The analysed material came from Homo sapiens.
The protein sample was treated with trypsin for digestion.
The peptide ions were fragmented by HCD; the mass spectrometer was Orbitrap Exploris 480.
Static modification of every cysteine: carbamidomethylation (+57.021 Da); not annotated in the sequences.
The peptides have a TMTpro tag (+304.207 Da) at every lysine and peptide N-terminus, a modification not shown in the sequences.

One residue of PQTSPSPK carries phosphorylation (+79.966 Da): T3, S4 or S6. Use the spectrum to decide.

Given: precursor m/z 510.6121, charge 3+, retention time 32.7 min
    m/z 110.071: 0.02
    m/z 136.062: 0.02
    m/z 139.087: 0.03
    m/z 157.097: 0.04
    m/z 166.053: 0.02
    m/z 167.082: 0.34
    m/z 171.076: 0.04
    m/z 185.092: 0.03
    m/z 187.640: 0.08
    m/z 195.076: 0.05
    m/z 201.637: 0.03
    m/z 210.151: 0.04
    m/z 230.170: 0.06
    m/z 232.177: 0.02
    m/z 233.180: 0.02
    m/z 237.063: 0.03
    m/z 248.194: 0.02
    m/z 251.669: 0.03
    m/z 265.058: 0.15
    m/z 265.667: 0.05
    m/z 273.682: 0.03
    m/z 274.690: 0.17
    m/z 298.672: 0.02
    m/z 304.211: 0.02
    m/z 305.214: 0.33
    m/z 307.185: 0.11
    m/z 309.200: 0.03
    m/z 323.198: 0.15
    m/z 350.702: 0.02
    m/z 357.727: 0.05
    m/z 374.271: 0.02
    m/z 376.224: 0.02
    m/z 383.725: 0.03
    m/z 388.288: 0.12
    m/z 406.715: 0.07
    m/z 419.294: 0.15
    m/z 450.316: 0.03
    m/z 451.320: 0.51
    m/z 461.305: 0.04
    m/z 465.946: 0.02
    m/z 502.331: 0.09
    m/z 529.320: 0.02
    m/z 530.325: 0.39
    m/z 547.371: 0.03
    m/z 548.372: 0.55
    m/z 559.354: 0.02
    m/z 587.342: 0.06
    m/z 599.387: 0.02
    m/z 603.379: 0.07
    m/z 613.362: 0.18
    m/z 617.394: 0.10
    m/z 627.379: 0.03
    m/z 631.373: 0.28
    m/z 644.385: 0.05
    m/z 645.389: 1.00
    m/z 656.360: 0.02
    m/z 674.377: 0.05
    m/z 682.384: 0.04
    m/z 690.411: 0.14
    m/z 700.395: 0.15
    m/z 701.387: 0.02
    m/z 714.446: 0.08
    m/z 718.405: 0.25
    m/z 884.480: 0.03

It sits on S6: PQTSPS[+79.9663]PK. S6, not S4, is consistent with y4++ at 406.715 and b4 at 718.405. Placement on S6 fits y4++ at 406.715, b3 at 631.373 and b4 at 718.405; placement on T3 does not.

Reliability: near certain, 99%
Identified fragments: 157.097 SP-CO internal | 167.082 SP-H2O internal | 185.092 SP internal | 237.063 PS[+79.9663]-CO internal | 265.058 PS[+79.9663] internal | 274.690 y2++ | 305.214 tag ion | 309.200 y3-H3PO4++ | 357.727 y4-H3PO4++ | 374.271 a1 | 406.715 y4++ | 451.320 y1 | 502.331 a2 | 530.325 b2 | 548.372 y2 | 603.379 a3 | 613.362 b3-H2O | 617.394 y3-H3PO4 | 631.373 b3 | 690.411 a4 | 700.395 b4-H2O | 714.446 y4-H3PO4 | 718.405 b4 | 884.480 b6-H3PO4